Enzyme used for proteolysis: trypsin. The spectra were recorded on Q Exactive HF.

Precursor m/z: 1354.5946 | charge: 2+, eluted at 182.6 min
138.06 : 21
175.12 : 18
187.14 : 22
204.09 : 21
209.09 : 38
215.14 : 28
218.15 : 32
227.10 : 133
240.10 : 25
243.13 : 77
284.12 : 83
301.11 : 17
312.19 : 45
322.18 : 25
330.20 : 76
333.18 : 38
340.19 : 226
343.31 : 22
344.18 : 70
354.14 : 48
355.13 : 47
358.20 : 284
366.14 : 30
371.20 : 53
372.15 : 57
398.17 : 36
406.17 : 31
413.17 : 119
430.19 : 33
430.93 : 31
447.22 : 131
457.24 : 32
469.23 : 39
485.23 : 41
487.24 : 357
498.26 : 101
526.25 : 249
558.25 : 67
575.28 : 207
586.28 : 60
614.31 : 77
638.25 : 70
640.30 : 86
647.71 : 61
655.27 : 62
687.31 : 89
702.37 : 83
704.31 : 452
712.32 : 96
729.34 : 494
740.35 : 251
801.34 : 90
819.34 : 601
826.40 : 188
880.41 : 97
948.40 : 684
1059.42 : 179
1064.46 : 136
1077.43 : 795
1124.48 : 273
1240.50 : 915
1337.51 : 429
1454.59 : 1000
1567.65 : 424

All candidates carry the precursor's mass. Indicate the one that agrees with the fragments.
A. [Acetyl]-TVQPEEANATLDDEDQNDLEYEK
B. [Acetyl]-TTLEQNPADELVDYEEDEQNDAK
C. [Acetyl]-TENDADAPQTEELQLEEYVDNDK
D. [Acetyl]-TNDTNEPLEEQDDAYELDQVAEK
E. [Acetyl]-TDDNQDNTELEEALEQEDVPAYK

B fits best. Matching b and y ions: 1 for A, 15 for B, 0 for C, 0 for D and 0 for E.

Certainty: near certain, 99%
Fragment matches: y12 (1454.59), y10 (1240.50), y9 (1077.43), y8 (948.40), y7 (819.34), b6 (729.34), y6 (704.31), y11-H2O (1337.51), y13 (1567.65), b4 (487.24), b3 (358.20), b10-NH3 (1124.48), int PADEL (526.25), b3-H2O (340.19), y5 (575.28), b7 (826.40), y9-H2O (1059.42), b2-H2O (227.10), y4 (447.22), int PADE (413.17), b8-NH3 (880.41), b6-NH3 (712.32), y7-H2O (801.34), y6-NH3 (687.31), int PAD (284.12), a3 (330.20), int TLE (344.18), y5-NH3 (558.25), int EQN (372.15), int LEQ (371.20), int EQN-H2O (354.14), b4-H2O (469.23), y3 (333.18), int NPAD (398.17), y4-NH3 (430.19), y2 (218.15), int TL (215.14), int TL-CO (187.14), int NDA (301.11)